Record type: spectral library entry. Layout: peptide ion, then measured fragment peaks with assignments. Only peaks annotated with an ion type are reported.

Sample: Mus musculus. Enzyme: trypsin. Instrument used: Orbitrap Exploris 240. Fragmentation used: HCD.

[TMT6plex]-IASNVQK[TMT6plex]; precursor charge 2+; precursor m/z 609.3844
(230.170 100) "whole tag"; (315.259 13) "a1"; (343.254 17) "b1"; (376.275 26) "y1"; (414.291 11) "b2"; (487.309 2) "y2-NH3";
(501.323 6) "b3"; (504.333 10) "y2"; (600.383 2) "prec-H2O++"; (600.871 6) "prec-NH3++"; (603.402 5) "y3"; (615.366 12) "b4";
(686.437 5) "a5"; (714.435 11) "b5"; (717.441 5) "y4"; (804.477 10) "y5"; (842.497 7) "b6"; (875.515 19) "y6"
How sure: 99%

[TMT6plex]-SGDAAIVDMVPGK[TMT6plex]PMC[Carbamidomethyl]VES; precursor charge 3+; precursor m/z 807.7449
(133.043 10) "immonium C(cam)"; (217.081 5) "y2-H2O"; (230.170 52) "whole tag"; (328.186 7) "internal IVD"; (389.130 8) "internal PMC[Carbamidomethyl]"; (489.250 16) "b3";
(512.339 35) "internal PGK[TMT6plex]"; (560.287 17) "b4"; (603.330 6) "a5"; (617.311 10) "y9++"; (631.324 100) "b5"; (716.413 6) "a6";
(740.431 6) "internal PGK[TMT6plex]PM"; (744.408 56) "b6"; (843.479 7) "b7"; (850.478 5) "b13++"; (900.463 6) "internal PGK[TMT6plex]PMC[Carbamidomethyl]"; (958.503 79) "b8";
(1089.544 16) "b9"; (1136.564 5) "y8"; (1188.611 5) "b10"; (1233.616 47) "y9"
How sure: 99%